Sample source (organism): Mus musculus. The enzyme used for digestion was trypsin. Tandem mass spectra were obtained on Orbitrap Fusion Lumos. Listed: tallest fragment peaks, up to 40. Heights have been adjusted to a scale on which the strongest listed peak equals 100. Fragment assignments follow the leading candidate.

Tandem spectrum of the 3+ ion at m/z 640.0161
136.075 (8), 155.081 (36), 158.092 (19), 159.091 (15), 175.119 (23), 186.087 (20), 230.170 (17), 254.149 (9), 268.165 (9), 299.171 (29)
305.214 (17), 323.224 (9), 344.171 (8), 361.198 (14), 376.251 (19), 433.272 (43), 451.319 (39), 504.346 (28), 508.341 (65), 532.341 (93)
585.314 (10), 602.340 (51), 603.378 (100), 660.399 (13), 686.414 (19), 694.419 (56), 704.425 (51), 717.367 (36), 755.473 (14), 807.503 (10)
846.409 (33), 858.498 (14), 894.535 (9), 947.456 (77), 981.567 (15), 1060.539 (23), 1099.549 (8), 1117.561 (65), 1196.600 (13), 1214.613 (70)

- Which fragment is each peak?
  155.081 int PG
158.092 y_1-NH3
159.091 W immonium
175.119 y_1
268.165 int PGL
305.214 tag ion
344.171 y_2-NH3
361.198 y_2
376.251 b_1
433.272 b_2
504.346 a_3
532.341 b_3
585.314 y_4-NH3
602.340 y_4
603.378 b_4
686.414 b_5-H2O
704.425 b_5
717.367 y_5
846.409 y_6
858.498 b_7
947.456 y_7
1060.539 y_8
1099.549 y_9-H2O
1117.561 y_9
1196.600 y_10-H2O
1214.613 y_10

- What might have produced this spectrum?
  * [TMTpro]-AGVATPGLTEDQLWR	0.99